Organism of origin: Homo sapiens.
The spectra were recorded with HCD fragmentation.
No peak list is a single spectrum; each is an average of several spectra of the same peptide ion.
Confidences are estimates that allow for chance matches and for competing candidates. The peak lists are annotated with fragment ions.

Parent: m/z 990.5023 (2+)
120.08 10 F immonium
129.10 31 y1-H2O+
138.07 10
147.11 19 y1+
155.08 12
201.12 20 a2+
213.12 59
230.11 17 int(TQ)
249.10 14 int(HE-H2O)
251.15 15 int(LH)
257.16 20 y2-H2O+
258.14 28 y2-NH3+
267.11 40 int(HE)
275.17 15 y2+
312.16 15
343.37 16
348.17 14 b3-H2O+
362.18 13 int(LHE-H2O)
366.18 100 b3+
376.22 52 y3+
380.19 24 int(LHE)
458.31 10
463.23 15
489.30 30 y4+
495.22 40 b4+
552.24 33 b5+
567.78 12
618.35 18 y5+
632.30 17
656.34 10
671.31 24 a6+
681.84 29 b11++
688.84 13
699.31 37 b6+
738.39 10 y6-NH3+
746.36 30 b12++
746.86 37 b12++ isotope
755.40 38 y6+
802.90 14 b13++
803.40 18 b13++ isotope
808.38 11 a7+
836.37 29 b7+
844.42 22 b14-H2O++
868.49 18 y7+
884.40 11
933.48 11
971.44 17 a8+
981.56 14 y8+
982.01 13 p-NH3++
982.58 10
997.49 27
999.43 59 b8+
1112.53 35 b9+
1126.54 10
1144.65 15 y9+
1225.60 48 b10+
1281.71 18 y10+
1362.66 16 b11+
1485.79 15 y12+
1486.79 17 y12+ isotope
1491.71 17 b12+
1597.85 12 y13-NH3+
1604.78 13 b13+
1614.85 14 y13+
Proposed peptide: DLHEGFHYIIHELTQK, 0.99
Mods: none
Theoretical neutral mass: 1978.9901 Da
Share of listed intensity explained: 82%
Source protein: Serpin A12 (SERPINA12, Q8IW75)
Protein positions: 111-126
Species: Homo sapiens